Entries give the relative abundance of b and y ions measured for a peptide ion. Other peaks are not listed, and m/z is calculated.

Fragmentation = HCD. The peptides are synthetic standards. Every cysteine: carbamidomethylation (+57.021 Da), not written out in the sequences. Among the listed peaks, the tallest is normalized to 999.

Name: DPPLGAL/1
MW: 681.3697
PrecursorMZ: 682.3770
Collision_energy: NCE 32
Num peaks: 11
132.102 60 y1
203.139 20 y2
213.087 450 b2
260.160 50 y3
310.140 999 b3
373.245 60 y4
423.224 440 b4
470.297 729 y5
480.245 290 b5
551.282 649 b6
567.350 480 y6

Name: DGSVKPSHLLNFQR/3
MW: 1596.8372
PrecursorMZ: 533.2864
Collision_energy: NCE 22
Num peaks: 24
173.056 20 b2
175.119 20 y1
260.088 90 b3
303.178 20 y2
359.156 30 b4
395.732 90 y6^2
404.701 779 b8^2
450.246 110 y3
461.243 949 b9^2
464.262 30 y7^2
517.785 430 b10^2
556.304 290 y9^2
564.289 629 y4
574.807 110 b11^2
620.352 260 y10^2
648.341 30 b12^2
669.886 160 y11^2
677.373 999 y5
712.370 90 b13^2
713.402 120 y12^2
741.912 30 y13^2
790.457 310 y6
808.395 300 b8
921.479 20 b9

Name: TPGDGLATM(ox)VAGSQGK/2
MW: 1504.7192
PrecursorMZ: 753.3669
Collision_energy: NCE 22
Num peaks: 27
147.113 40 y1
199.108 110 b2
204.134 250 y2
332.193 140 y3
371.156 500 b4
419.225 150 y4
428.178 40 b5
476.246 440 y5
541.262 569 b6
547.283 370 y6
612.299 380 b7
646.352 210 y7
654.317 539 y14^2
702.843 749 y15^2
713.346 150 b8
793.387 290 y8
860.382 160 b9
894.435 749 y9
959.450 270 b10
965.472 999 y10
1030.487 320 b11
1078.556 130 y11
1087.509 50 b12
1135.578 480 y12
1250.604 50 y13
1302.599 120 b14
1307.626 160 y14

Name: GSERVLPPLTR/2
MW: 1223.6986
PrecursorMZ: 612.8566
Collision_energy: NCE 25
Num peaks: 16
175.119 788 y1
276.167 70 y2
370.208 84 b7^2
418.735 155 b8^2
430.204 295 b4
476.309 999 y8^2
486.303 70 y4
525.801 84 b10^2
529.273 169 b5
583.356 943 y5
642.357 718 b6
696.440 422 y6
739.410 70 b7
795.509 394 y7
949.547 281 b9
1050.594 380 b10

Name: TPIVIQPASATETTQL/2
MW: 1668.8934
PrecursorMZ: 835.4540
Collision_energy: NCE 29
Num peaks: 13
132.102 130 y1
199.108 180 b2
260.160 480 y2
312.192 549 b3
361.208 170 y3
411.260 789 b4
524.344 549 b5
652.403 999 b6
820.493 320 b8
907.525 210 b9
978.562 330 b10
1018.505 270 y10
1079.609 240 b11

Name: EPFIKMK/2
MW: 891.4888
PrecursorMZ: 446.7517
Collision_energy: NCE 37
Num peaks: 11
147.113 699 y1
227.103 20 b2
278.153 999 y2
333.704 50 y5^2
374.171 10 b3
382.230 110 y6^2
406.248 879 y3
519.332 420 y4
666.401 450 y5
746.391 30 b6
763.453 20 y6

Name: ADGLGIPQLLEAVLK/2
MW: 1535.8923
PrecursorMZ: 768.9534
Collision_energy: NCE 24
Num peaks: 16
147.113 20 y1
244.093 40 b3
260.197 20 y2
357.177 60 b4
414.198 100 b5
430.302 20 y4
505.816 40 y9^2
527.282 230 b6
559.345 40 y5
562.358 10 y10^2
672.429 20 y6
785.513 20 y7
865.478 10 b9
1010.624 999 y9
1123.708 20 y10
1180.730 110 y11

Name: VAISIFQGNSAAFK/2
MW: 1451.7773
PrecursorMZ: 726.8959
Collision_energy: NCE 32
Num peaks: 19
147.113 100 y1
171.113 549 b2
284.197 190 b3
294.181 170 y2
365.218 160 y3
371.229 300 b4
411.709 10 y8^2
436.255 120 y4
484.313 30 b5
485.243 60 y9^2
523.287 130 y5
637.330 80 y6
694.352 629 y7
822.410 300 y8
969.479 999 y9
1082.563 220 y10
1169.595 480 y11
1282.679 70 y12
1353.716 20 y13

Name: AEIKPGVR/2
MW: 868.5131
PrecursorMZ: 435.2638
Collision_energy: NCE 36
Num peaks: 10
175.119 130 y1
201.087 250 b2
214.634 30 y4^2
274.187 10 y2
278.682 40 y5^2
331.209 40 y3
428.262 999 y4
556.357 260 y5
669.441 200 y6
798.483 20 y7

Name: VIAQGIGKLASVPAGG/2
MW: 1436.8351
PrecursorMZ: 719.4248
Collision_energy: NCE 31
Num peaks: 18
133.061 10 y2
204.098 50 y3
213.160 130 b2
284.197 40 b3
301.151 999 y4
400.219 30 y5
412.255 20 b4
469.277 50 b5
582.361 50 b6
639.382 10 b7
767.477 20 b8
856.489 40 y10
880.561 30 b9
951.599 30 b10
1026.594 40 y12
1038.631 30 b11
1137.699 90 b12
1225.690 30 y14

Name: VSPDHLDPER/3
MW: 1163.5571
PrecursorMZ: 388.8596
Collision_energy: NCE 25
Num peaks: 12
175.119 70 y1
187.108 240 b2
201.111 20 y3^2
383.696 360 y6^2
401.214 569 y3
441.209 150 y7^2
489.736 999 y8^2
516.241 150 y4
533.252 739 y9^2
629.325 150 y5
766.384 80 y6
881.411 50 y7

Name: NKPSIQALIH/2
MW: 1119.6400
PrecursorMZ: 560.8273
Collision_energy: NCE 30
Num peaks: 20
156.077 420 y1
243.145 270 b2
269.161 100 y2
340.198 10 b3
370.208 20 b7^2
382.245 40 y3
391.232 10 y7^2
427.230 10 b4
439.758 260 y8^2
453.282 60 y4
503.806 100 y9^2
540.314 20 b5
581.341 50 y5
668.373 10 b6
694.425 40 y6
739.410 30 b7
781.457 70 y7
852.494 50 b8
878.509 999 y8
965.578 60 b9

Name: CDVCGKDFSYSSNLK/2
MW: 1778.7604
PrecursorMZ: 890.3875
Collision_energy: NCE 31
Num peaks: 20
147.113 220 y1
260.197 220 y2
276.065 999 b2
374.240 140 y3
375.133 729 b3
461.272 160 y4
535.164 40 b4
548.304 240 y5
623.309 50 y11^2
703.324 500 y12^2
711.367 150 y6
752.859 470 y13^2
798.399 220 y7
835.307 130 b7
945.468 260 y8
982.376 60 b8
1060.495 559 y9
1188.589 110 y10
1245.611 519 y11
1405.642 370 y12